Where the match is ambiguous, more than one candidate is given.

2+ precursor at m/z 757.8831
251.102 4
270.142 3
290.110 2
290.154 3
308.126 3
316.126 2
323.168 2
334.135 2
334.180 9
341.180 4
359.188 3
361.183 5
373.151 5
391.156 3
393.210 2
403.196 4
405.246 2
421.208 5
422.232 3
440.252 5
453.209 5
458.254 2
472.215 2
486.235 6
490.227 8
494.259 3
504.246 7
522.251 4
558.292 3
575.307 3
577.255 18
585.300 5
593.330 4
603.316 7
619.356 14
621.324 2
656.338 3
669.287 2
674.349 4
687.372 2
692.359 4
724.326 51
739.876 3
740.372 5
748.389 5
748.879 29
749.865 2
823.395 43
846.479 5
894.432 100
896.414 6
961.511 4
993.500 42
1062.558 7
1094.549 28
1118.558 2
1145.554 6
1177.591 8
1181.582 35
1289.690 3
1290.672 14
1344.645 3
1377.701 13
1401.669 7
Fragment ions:
251.102 int(YS)
308.126 int(GYS)
334.180 b3
361.183 y3
403.196 b4-H2O
421.208 b4
472.215 y4-H2O
490.227 y4
494.259 a5
504.246 b5-H2O
522.251 b5
577.255 y5
593.330 a6
603.316 b6-H2O
621.324 b6
674.349 b7-H2O
692.359 b7
724.326 y6
748.879 parent-H2O++
823.395 y7
894.432 y8
993.500 y9
1094.549 y10
1181.582 y11
1344.645 y12
1401.669 y13
Peptide matches: {"LGYSTVAVFSEADR": "probable, 90%"}
PTMs: none
Monoisotopic mass: 1513.7413 Da
Cleavages seen: 11 of 13
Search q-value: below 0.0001
Taxon: Myxococcus xanthus
Measured neutral mass: 1513.752 Da
Another precursor seems to contribute: HSLDTNNIPFLSR/2 at m/z 757.39, with b4 453.209, y5 619.356, y7 846.479, y11 1289.690

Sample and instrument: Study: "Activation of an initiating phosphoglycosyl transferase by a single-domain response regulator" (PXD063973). Organism: Myxococcus xanthus DK 1622. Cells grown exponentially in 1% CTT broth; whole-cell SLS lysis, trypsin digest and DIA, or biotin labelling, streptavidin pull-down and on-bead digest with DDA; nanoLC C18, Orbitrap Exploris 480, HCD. Experimental condition: strain: DK1622 background; material: cells. Digestion was done with trypsin. Instrument used: Orbitrap Exploris 480. Fragmentation used: HCD.